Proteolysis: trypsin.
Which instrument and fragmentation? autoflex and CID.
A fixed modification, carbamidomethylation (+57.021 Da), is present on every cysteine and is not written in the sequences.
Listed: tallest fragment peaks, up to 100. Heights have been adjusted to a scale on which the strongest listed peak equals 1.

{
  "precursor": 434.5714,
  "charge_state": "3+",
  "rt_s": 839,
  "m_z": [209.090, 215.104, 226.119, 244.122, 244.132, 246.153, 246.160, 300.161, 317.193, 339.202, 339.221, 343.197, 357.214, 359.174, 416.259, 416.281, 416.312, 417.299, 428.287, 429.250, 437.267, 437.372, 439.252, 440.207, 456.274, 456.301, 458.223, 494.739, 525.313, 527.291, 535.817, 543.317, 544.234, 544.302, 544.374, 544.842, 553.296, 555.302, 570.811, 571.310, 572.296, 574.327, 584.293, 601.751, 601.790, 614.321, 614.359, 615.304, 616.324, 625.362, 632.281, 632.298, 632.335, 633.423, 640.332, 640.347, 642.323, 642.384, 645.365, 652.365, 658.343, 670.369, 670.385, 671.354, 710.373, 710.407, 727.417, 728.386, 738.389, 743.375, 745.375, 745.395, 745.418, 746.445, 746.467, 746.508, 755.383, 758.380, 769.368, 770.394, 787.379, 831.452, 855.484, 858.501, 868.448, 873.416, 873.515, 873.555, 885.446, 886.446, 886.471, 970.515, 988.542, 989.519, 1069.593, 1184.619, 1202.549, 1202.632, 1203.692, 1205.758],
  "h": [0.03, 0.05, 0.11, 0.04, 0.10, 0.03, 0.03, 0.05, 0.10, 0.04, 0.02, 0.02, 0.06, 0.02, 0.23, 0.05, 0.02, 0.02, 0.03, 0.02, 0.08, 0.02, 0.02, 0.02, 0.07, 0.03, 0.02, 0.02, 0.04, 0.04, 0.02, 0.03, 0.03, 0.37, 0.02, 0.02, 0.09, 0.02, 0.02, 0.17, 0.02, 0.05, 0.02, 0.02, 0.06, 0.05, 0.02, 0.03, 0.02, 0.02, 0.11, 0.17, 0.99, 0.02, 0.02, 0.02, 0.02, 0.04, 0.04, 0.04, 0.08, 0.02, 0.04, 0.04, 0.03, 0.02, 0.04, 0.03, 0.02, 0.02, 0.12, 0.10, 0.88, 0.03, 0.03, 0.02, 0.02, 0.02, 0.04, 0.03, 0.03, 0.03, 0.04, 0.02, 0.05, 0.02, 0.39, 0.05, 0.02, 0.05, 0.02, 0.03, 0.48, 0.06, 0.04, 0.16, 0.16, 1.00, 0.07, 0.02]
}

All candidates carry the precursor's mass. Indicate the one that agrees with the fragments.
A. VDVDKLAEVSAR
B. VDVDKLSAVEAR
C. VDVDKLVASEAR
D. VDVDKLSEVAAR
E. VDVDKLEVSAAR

D - VDVDKLSEVAAR. b and y ions matched: 10 for A, 10 for B, 10 for C, 13 for D and 11 for E.

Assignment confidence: 0.99
Marked peaks: 1202.632 y11; 632.335 y6; 745.418 y7; 988.542 y9; 873.515 y8; 544.302 y10²⁺; 416.259 y4; 1184.619 y11-H2O; 317.193 y3; 437.267 y8²⁺; 357.214 int. DKL; 614.321 y6-H2O; 215.104 b2; 868.448 b8-H2O; 886.446 b8; 727.417 y7-H2O; 1069.593 y10-H2O; 670.385 b6; 527.291 y5-H2O; 642.384 a6; 652.365 b6-H2O; 246.153 y2; 728.386 y7-NH3; 970.515 y9-H2O; 615.304 y6-NH3; 458.223 int. DVDK; 343.197 int. VDK; 555.302 b11-H2O²⁺